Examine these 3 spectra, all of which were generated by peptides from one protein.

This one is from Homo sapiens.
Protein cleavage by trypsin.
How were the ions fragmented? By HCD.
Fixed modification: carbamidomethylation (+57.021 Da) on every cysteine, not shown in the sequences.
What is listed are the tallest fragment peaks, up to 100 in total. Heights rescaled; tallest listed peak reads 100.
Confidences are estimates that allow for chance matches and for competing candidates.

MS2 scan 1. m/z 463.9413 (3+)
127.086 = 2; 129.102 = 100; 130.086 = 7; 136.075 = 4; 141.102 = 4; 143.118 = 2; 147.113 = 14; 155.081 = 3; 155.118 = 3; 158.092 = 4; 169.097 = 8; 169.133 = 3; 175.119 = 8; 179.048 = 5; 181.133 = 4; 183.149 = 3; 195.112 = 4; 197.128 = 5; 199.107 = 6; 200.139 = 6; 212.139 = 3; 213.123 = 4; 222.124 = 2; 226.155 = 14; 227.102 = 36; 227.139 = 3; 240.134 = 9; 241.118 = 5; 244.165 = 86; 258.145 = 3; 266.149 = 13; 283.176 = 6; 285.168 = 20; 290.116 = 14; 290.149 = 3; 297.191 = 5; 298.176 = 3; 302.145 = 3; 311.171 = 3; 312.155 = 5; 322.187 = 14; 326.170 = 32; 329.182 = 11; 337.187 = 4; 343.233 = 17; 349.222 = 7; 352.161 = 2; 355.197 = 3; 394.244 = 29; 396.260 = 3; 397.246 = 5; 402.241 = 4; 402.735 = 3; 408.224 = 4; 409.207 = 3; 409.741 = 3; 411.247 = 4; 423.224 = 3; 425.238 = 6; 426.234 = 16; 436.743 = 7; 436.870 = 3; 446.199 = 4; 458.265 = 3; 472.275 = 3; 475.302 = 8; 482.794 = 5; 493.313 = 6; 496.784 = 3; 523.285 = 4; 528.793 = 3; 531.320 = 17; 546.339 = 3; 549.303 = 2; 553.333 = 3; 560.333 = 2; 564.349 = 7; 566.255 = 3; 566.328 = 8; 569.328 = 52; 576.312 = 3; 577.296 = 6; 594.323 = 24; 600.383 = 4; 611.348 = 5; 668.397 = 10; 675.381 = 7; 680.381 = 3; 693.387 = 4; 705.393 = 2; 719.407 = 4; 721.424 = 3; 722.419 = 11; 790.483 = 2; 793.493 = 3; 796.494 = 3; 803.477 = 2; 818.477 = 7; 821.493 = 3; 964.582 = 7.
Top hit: KEAPPAKVPEVPK [0.99]
Ions assigned:
y1 147.113
y2 244.165
y3 343.233
y4 472.275
y5 569.328
y5^2+ 285.168
y6 668.397
y7 796.494
y9 964.582
y9^2+ 482.794
y10^2+ 531.320
b2 258.145
b3 329.182
b4 426.234
b5 523.285
b6 594.323
b7 722.419
b8 821.493
b8^2+ 411.247
y1-H2O 129.102
y1-NH3 130.086
y2-H2O 226.155
y2-NH3 227.139
b2-H2O 240.134
b2-NH3 241.118
b3-H2O 311.171
b3-NH3 312.155
b4-H2O 408.224
b4-NH3 409.207
b6-H2O 576.312
b6-NH3 577.296
b7-NH3 705.393
b8-H2O 803.477
b8-H2O^2+ 402.241
b8-NH3^2+ 402.735
a6 566.328
a8 793.493
prec-NH3^3+ 458.265
internal-AP-CO 141.102
internal-AP 169.097
internal-VP-CO 169.133
internal-PP 195.112
internal-VP 197.128
internal-PE-CO 199.107
internal-AK 200.139
internal-PE 227.102
internal-APP 266.149
internal-PAK 297.191
internal-VPE 326.170
internal-APPA 337.187
internal-PPAK 394.244
internal-PAKV 396.260
internal-PEVP 423.224
internal-VPEV 425.238
internal-PPAKV 493.313

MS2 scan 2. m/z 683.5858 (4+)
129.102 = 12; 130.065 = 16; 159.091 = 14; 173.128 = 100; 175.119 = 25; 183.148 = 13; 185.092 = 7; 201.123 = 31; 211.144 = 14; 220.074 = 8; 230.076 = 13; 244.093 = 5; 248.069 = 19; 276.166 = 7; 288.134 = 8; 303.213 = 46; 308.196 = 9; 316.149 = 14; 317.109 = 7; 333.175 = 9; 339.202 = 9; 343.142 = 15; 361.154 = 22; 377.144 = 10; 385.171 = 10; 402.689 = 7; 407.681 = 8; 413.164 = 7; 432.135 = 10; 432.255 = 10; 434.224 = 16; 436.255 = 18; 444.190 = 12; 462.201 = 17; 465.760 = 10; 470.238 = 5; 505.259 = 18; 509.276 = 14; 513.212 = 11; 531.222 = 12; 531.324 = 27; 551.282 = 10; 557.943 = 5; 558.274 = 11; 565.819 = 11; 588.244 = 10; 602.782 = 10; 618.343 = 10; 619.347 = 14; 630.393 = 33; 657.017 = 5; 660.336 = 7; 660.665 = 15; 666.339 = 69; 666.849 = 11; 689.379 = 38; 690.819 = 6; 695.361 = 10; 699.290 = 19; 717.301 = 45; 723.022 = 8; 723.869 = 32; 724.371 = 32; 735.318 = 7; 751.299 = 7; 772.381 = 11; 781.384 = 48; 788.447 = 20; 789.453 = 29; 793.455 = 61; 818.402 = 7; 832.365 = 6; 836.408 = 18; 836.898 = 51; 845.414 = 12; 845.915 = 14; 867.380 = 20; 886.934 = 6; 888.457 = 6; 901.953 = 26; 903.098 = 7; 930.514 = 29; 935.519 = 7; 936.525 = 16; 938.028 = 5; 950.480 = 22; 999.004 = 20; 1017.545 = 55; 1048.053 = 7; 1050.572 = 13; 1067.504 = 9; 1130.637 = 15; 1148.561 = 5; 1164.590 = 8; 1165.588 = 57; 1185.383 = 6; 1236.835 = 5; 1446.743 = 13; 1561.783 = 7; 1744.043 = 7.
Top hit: CSLTWSPPLQDGGSDISHYVVEKR [0.99]
Ions assigned:
y1 175.119
y2 303.213
y3 432.255
y4 531.324
y5 630.393
y6 793.455
y7 930.514
y7^2+ 465.760
y8 1017.545
y8^2+ 509.276
y9 1130.637
y9^2+ 565.819
y11^2+ 666.849
y12^2+ 695.361
y13 1446.743
y13^2+ 723.869
y14^2+ 781.384
y15^2+ 845.414
y16^2+ 901.953
y17^2+ 950.480
y18^2+ 999.004
y18^3+ 666.339
b2 248.069
b3 361.154
b4 462.201
b6 735.318
b7 832.365
y14-H2O^2+ 772.381
y15-H2O^2+ 836.408
y15-NH3^2+ 836.898
b3-H2O 343.142
b4-H2O 444.190
b6-H2O 717.301
a2 220.074
internal-SL-CO 173.128
internal-PL-CO 183.148
internal-SP 185.092
internal-SL 201.123
internal-PL 211.144
internal-DGG 230.076
internal-QD 244.093
internal-TW 288.134
internal-PPL 308.196
internal-SDI 316.149
internal-DGGS 317.109
internal-PLQ 339.202
internal-PPLQ 436.255
internal-PPLQD 551.282
imm. W 159.091
y13^2+ M+1 724.371
y15^2+ M+1 845.915

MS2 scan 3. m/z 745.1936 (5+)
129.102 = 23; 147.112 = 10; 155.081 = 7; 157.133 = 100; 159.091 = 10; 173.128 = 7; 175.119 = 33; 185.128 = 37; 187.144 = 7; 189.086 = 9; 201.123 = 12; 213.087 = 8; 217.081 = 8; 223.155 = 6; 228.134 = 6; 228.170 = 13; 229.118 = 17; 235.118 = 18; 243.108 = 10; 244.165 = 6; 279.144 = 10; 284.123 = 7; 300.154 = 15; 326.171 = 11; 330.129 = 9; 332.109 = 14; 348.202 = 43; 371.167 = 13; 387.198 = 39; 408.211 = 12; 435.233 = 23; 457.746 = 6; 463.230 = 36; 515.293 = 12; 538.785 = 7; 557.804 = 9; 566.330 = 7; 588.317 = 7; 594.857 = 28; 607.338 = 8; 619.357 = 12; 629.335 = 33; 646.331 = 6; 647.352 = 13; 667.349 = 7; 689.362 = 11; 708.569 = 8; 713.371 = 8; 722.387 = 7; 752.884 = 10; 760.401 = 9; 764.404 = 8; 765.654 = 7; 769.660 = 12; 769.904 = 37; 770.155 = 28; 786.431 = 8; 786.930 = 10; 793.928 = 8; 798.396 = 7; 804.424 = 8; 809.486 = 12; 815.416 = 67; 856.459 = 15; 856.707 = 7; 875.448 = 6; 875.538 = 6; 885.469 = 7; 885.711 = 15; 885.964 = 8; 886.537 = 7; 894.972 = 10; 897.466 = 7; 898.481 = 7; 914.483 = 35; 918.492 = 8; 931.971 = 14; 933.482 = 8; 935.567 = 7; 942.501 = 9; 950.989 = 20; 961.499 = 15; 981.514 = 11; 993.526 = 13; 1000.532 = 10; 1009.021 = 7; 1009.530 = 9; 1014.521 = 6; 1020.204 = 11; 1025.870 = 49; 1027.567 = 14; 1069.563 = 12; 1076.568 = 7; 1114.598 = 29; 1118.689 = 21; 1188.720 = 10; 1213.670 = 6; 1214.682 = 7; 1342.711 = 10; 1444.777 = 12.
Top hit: ALDPLHPPGPPKDLHHVDVDKTEVSLVWNKPDR [0.99]
Ions assigned:
y1 175.119
y3 387.198
y4 515.293
y5 629.335
y6 815.416
y6^2+ 408.211
y7 914.483
y7^2+ 457.746
y8 1027.567
y9 1114.598
y9^2+ 557.804
y10 1213.670
y10^2+ 607.338
y11 1342.711
y12^2+ 722.387
y13^2+ 786.431
y16^2+ 950.989
y17^2+ 1000.532
y17^3+ 667.349
y26^3+ 993.526
y27^3+ 1025.870
b2 185.128
b3 300.154
b6 647.352
b9 898.481
b21^3+ 760.401
y6-NH3 798.396
y12-H2O^2+ 713.371
b19-H2O^2+ 1009.530
a2 157.133
a6 619.357
internal-PG 155.081
internal-SL-CO 173.128
internal-SL 201.123
internal-DP 213.087
internal-LD 229.118
internal-HP 235.118
internal-LDP 326.171
internal-DVD 330.129
internal-PLH 348.202
internal-DPLH 463.230
imm. W 159.091
y13^2+ M+1 786.930
y10 M+1 1214.682

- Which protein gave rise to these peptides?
  Titin (TTN, Q8WZ42).